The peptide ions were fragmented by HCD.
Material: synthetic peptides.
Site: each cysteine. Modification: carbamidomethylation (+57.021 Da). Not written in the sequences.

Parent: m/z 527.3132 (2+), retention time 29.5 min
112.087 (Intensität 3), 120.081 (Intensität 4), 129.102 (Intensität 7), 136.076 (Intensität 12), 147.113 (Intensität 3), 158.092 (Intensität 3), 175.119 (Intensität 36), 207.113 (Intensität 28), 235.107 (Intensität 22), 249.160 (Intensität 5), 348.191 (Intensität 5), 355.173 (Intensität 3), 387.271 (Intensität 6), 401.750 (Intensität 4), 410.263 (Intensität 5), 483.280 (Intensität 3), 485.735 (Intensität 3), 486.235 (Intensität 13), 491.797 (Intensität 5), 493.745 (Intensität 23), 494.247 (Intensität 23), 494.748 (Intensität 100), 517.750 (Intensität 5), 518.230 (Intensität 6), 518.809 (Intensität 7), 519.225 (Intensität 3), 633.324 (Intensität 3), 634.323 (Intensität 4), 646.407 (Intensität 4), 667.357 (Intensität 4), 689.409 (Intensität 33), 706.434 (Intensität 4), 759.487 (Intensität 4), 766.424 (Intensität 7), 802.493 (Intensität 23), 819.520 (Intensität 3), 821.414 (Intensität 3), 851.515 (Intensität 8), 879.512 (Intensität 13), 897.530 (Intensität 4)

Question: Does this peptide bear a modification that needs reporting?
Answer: None to report.

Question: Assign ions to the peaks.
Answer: [(175.12, "y1"), (387.27, "y3"), (706.43, "y5"), (819.52, "y6"), (410.26, "y6(2+)"), (491.80, "y7(2+)"), (235.11, "b2"), (348.19, "b3"), (667.36, "b5"), (766.42, "b6"), (879.51, "b7"), (158.09, "y1-17"), (689.41, "y5-17"), (802.49, "y6-17"), (401.75, "y6-17(2+)"), (483.28, "y7-17(2+)"), (207.11, "a2"), (851.52, "a7"), (112.09, "immonium R-17"), (136.08, "immonium Y")]

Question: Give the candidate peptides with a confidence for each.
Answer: AYIYRVIR [near certain, 99%]